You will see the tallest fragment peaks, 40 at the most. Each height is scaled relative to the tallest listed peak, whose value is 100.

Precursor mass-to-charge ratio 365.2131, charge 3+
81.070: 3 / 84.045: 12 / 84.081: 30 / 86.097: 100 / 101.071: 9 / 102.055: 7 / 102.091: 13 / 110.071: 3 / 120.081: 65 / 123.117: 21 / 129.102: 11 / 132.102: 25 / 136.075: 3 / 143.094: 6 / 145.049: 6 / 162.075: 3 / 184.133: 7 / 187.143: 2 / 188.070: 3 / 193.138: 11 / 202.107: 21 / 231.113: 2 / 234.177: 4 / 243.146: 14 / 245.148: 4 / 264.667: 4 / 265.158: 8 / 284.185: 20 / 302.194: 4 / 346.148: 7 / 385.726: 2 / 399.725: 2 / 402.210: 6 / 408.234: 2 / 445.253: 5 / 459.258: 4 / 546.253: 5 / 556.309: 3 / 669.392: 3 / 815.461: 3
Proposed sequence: KSKTLQEFL
Probability: 90%
PTMs: none
Monoisotopic mass: 1092.6179 Da
Mass error: -0.4 ppm
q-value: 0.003
From protein: SAM domain-containing protein SAMSN-1 (SAMSN1, Q9NSI8)
Location: 242-250
Organism: Homo sapiens
Observed mass: 1092.617 Da
Order taken from the database: K1-E7
Peak assignments: 84.05 immonium E-18, 84.08 immonium K-17, 86.10 immonium L/I, 101.07 immonium Q, 102.06 immonium E, 120.08 immonium F, 132.10 y1, 399.73 b7-17^2, 408.23 b7^2, 669.39 b6-17, 815.46 b7

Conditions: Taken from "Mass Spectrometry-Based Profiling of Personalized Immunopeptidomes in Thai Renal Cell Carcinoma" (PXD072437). Taxon: Homo sapiens. Experimental condition: material: kidney tumour tissue; clinical group: renal cell carcinoma; extract: HLA class I immunopeptides (W6/32 immunoprecipitation); fraction: 4. Prep note: protease digestion skipped. Source instrument: Q Exactive HF.